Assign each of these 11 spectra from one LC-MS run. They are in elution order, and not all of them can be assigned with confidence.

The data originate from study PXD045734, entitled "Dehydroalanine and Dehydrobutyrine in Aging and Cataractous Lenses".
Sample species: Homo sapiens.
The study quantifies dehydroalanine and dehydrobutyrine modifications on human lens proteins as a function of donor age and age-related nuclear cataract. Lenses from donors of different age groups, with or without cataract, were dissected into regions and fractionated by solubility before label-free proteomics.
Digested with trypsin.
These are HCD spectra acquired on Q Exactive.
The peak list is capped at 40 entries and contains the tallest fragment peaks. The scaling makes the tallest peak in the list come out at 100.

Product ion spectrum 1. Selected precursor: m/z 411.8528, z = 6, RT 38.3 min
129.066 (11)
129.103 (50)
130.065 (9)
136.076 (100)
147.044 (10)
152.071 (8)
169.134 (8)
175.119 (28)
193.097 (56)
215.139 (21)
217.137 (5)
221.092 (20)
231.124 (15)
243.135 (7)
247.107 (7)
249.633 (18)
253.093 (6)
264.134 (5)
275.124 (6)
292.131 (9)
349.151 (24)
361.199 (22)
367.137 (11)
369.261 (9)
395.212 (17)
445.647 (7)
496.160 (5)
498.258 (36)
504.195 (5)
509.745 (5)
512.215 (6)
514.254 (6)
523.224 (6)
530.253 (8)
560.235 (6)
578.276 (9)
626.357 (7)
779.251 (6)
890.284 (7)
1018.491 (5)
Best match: unassigned

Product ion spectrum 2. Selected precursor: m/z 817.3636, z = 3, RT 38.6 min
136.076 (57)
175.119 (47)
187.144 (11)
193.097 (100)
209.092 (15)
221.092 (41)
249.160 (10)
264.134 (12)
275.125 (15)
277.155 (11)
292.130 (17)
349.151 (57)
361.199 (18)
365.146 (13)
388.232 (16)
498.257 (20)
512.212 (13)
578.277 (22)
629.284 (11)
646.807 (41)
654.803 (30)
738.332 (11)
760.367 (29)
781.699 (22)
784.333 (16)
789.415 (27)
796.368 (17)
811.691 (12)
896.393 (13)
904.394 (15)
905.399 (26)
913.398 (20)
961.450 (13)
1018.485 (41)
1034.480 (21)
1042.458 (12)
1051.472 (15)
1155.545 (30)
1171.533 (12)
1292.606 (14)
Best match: no confident match

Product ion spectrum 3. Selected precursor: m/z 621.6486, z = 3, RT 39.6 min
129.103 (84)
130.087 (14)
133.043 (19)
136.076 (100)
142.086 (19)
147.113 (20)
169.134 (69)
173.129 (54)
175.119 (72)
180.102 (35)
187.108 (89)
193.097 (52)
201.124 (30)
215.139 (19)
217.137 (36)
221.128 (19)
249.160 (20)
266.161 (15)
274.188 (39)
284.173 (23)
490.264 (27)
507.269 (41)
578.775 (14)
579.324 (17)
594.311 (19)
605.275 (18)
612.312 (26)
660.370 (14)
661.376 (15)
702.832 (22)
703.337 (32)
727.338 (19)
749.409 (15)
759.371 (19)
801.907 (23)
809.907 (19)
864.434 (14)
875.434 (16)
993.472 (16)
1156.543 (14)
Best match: LM(ox)SFRPIKM(ox)DAQEHK
Certainty: 0.30
Competing matches: LMSFRP(ox)IKM(ox)DAQEHK (0.10); another sequence or form (0.60)
Assignments for the first candidate:
* 129.10 = y1-H2O
* 612.31 = y5
* 801.91 = y13^2
* 284.17 = y2
* 147.11 = y1
* 727.34 = y6
* 875.43 = y14^2
* 266.16 = y2-H2O
* 130.09 = y1-NH3

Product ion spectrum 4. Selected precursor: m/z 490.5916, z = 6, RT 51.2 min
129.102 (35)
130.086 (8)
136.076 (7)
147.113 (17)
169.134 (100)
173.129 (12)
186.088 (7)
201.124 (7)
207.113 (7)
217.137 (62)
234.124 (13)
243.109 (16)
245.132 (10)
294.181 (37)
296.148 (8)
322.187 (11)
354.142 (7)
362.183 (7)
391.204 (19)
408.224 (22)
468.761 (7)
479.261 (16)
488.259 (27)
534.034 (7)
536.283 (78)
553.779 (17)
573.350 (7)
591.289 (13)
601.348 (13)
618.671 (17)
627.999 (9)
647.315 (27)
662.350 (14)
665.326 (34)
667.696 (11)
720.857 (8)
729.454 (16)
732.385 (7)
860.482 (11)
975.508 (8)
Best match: LMSFRPIKMDAQEHKISLFEGANFK via the M+1 peak
Certainty: 0.65
Competing matches: LMSFRPIKMDAQ(deam)EHKISLFEGANFK (0.25)
From protein: Beta-crystallin B1 (CRYBB1, P53674)
Assignments for the first candidate:
* 536.28 = y5
* 217.14 = a2
* 294.18 = y2
* 129.10 = y1-H2O
* 665.33 = y6
* 488.26 = int(SFRP)
* 647.32 = y6-H2O
* 408.22 = y3
* 147.11 = y1
* 479.26 = y4
* 243.11 = int(GAN)
* 173.13 = int(IS-CO)
* 245.13 = b2
* 130.09 = y1-NH3
* 186.09 = int(AN)
* 201.12 = int(IS)
* 732.39 = b6

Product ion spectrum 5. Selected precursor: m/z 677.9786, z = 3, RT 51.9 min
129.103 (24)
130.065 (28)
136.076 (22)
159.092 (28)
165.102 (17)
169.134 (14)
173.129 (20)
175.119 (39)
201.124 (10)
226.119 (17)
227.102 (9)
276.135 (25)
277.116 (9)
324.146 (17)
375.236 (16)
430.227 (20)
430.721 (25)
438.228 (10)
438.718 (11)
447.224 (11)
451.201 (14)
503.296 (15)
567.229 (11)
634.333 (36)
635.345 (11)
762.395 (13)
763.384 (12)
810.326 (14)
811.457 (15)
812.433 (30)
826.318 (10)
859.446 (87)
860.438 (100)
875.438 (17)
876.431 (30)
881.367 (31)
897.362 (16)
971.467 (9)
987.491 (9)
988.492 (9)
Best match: HWNEW(ox)GAFQPQ(deam)MQSLR
Certainty: 0.99
Mods: oxidation on W5 and deamidation on Q11
Molecular formula: C91H126N26O26S
Precursor mass error: +4.1 ppm
From protein: Beta-crystallin B1 (CRYBB1, P53674)
Residues the ladder does not order: H1-W2, N3-E4, W5-G6, S14-L15
Assignments:
* 860.44 = y7
* 175.12 = y1
* 634.33 = y5
* 159.09 = imm(W)
* 276.14 = int(GAF)
* 430.72 = y7^2
* 324.15 = b2
* 897.36 = b7
* 375.24 = y3
* 503.30 = y4
* 763.38 = y6
* 567.23 = b4
* 826.32 = b6
* 971.47 = y8-NH3
* 988.49 = y8

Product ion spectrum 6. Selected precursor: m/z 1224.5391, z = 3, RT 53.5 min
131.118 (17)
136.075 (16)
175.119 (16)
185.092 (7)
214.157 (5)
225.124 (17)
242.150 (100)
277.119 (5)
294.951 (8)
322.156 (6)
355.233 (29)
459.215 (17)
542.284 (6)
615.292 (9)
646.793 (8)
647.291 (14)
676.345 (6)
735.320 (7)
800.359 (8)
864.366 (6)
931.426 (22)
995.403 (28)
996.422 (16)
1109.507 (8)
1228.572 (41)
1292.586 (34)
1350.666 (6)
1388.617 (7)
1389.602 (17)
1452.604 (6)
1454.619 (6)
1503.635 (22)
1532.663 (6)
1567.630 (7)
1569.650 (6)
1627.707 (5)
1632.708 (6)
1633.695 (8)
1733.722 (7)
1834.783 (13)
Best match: IQIFEKGDFSGQMYETTEDC(cam)PSIMEQ(deam)FHM(ox)R
Certainty: 0.80
Competing matches: another sequence or form (0.20)
Assignments:
* 242.15 = b2
* 1228.57 = y10-CH4SO
* 1292.59 = y10
* 355.23 = b3
* 995.40 = y7
* 1503.64 = y12-CH4SO
* 225.12 = b2-NH3
* 459.22 = y3
* 136.08 = imm(Y)
* 175.12 = y1
* 1834.78 = y15-CH4SO
* 646.79 = y10^2
* 1733.72 = y14-CH4SO
* 185.09 = int(PS)
* 1567.63 = y12
* 735.32 = y5
* 1452.60 = y11
* 542.28 = y4-CH4SO
* 322.16 = y2
* 864.37 = y6
* 1350.67 = b12
* 277.12 = int(FE)
* 214.16 = a2

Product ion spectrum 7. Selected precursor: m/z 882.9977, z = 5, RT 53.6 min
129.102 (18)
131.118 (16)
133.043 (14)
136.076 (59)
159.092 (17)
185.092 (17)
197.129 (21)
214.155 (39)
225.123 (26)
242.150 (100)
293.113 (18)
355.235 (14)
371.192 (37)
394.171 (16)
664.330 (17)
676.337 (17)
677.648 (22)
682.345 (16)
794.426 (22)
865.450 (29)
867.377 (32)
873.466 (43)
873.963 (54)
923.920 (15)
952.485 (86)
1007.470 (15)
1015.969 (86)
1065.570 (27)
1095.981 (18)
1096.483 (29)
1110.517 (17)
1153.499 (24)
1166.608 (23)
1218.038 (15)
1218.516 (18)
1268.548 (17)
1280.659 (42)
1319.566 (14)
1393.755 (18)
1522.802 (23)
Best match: IQIFEKGDFSGQMYETTEDC(cam)PSIMEQ(deam)FHMREIHSC(cam)K via the M+1 peak
Certainty: 0.85
Competing matches: another sequence or form (0.15)
Mods: carbamidomethylation on C20, deamidation on Q26 and carbamidomethylation on C35
Molecular formula: C189H285N49O63S5
From protein: Gamma-crystallin S (CRYGS, P22914)
Residues the ladder does not order: I1-Q2, F4-T16, T17-E18, P21-S22, M24-H33, S34-K36
Assignments:
* 242.15 = b2
* 1015.97 = y16^2
* 136.08 = imm(Y)
* 214.16 = a2
* 867.38 = y13^2
* 1096.48 = y17^2 M+1
* 225.12 = b2-NH3
* 1153.50 = y18^2
* 677.65 = y16^3
* 129.10 = y1-H2O
* 1095.98 = y17^2
* 293.11 = int(YE)
* 1268.55 = y20^2
* 185.09 = int(PS)
* 394.17 = y3
* 923.92 = y14^2
* 133.04 = imm(C(cam))
* 355.24 = b3

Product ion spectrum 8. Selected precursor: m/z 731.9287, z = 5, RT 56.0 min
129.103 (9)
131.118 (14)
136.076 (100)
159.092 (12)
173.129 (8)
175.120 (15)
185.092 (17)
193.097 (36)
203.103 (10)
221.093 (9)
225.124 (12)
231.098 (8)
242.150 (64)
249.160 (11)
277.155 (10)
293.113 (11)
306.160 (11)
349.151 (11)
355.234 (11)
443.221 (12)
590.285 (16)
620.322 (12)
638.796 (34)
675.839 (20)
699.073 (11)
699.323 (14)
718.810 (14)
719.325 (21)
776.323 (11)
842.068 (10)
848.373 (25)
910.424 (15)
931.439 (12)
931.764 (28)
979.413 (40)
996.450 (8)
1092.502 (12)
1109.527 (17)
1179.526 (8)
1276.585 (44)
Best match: IQIFEKGDFSGQMYETTEDC(cam)PSIMEQ(deam)FHMR
Certainty: 0.99
Mods: carbamidomethylation on C20 and deamidation on Q26
Molecular formula: C158H235N39O53S4
Precursor mass error: +8.1 ppm
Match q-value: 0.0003
From protein: Gamma-crystallin S (CRYGS, P22914)
Residues the ladder does not order: I1-Q2, F4-Q12, M13-E18
Assignments:
* 136.08 = imm(Y)
* 242.15 = b2
* 1276.59 = y10
* 979.41 = y7
* 638.80 = y10^2
* 848.37 = y6
* 719.33 = y5
* 675.84 = b12^2
* 185.09 = int(PS)
* 590.29 = y4
* 175.12 = y1
* 718.81 = y11^2
* 443.22 = y3
* 1092.50 = y8
* 225.12 = b2-NH3
* 776.32 = y12^2
* 355.23 = b3
* 306.16 = y2
* 293.11 = int(YE)
* 203.10 = int(TT)
* 231.10 = int(ET)
* 1179.53 = y9

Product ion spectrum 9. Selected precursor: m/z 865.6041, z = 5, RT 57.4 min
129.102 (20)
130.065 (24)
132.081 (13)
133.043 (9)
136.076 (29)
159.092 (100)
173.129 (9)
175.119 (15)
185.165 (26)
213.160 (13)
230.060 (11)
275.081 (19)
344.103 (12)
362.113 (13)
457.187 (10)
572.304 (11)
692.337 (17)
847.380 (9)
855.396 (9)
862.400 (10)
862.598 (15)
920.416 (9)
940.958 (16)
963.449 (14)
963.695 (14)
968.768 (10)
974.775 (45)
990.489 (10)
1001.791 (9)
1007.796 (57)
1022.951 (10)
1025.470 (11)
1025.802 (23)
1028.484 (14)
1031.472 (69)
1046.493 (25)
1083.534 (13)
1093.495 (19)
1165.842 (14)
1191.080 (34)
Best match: C(cam)NSIKVEGGTWAVYERPNFAGYMYILPQGEYPEYQR with a potassium ion in place of a proton (+37.956 Da); the site is not settled
Certainty: 0.40
Competing matches: another sequence or form (0.60)
Assignments:
* 159.09 = imm(W)
* 1031.47 = y25^3
* 1007.80 = y24^3
* 974.78 = y23^3
* 136.08 = imm(Y)
* 1046.49 = b10
* 1093.50 = y26^3
* 275.08 = b2
* 692.34 = y5
* 175.12 = y1
* 1028.48 = b10-H2O
* 362.11 = b3
* 344.10 = b3-H2O
* 457.19 = b4-H2O
* 1022.95 = y16^2
* 133.04 = a1
* 920.42 = y22^3
* 855.40 = y6
* 847.38 = y13^2

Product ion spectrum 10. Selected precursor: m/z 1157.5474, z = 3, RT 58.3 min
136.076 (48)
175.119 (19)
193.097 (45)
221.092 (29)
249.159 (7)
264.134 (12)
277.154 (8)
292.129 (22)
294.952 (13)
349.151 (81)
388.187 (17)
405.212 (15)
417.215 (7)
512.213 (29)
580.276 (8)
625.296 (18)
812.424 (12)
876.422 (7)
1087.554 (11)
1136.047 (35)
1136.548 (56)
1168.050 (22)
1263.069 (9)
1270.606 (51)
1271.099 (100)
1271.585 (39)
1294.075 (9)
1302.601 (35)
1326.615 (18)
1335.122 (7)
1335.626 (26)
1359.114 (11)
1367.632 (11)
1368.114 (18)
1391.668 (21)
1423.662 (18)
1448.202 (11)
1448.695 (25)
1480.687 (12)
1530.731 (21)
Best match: GYQYLLEPGDFRHWNEWGAFQPQ(deam)M(ox)QSLR
Certainty: 0.45
Competing matches: GYQYLLEPGDFRHWNEWGAFQPQM(ox)Q(deam)SLR (0.35); another sequence or form (0.20)
Assignments for the first candidate:
* 349.15 = b3
* 1136.55 = y18-CH4SO^2 M+1
* 136.08 = imm(Y)
* 193.10 = a2
* 1136.05 = y18-CH4SO^2
* 1302.60 = y21^2
* 221.09 = b2
* 512.21 = b4
* 1168.05 = y18^2
* 292.13 = int(YQ)
* 1530.73 = y13-CH4SO
* 1391.67 = y23-CH4SO^2
* 175.12 = y1
* 625.30 = b5
* 1423.66 = y23^2
* 405.21 = int(QYL)
* 812.42 = y7-CH4SO
* 264.13 = int(YQ-CO)
* 1087.55 = y9-CH4SO
* 1294.08 = y21-NH3^2
* 277.15 = int(YL)
* 249.16 = int(YL-CO)
* 876.42 = y7

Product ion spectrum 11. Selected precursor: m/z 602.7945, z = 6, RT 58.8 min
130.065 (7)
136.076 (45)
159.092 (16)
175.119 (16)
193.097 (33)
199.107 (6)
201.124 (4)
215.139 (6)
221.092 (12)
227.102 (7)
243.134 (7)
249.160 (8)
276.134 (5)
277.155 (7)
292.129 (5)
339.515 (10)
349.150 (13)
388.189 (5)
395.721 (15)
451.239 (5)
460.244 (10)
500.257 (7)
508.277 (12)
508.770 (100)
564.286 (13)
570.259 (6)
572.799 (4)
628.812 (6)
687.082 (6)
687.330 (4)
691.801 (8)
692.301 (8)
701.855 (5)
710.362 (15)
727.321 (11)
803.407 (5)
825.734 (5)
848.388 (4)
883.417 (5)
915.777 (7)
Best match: GYQYLLEPGDFRHWNEWGAFQPQ(deam)MQSLRR via the M+1 peak
Certainty: 0.85
Competing matches: another sequence or form (0.15)
Mods: deamidation on Q23
Molecular formula: C165H232N46O45S
From protein: Beta-crystallin B1 (CRYBB1, P53674)
Residues the ladder does not order: G1-Y2, Y4-D10, F11-E16, G18-F20, M24-R28
Assignments:
* 508.77 = y8^2
* 136.08 = imm(Y)
* 193.10 = a2
* 175.12 = y1
* 159.09 = imm(W)
* 395.72 = y6^2
* 710.36 = y12^2
* 349.15 = b3
* 564.29 = y9-NH3^2
* 221.09 = b2
* 339.52 = y8^3
* 460.24 = y7^2
* 249.16 = int(YL-CO)
* 227.10 = int(EP)
* 277.16 = int(YL)
* 500.26 = y8-NH3^2
* 243.13 = int(LE)
* 199.11 = int(EP-CO)
* 215.14 = int(LE-CO)
* 292.13 = int(YQ)
* 451.24 = y7-H2O^2
* 825.73 = y19^3
* 276.13 = int(FQ)
* 701.86 = y12-NH3^2
* 803.41 = y13^2
* 201.12 = int(SL)
* 572.80 = y9^2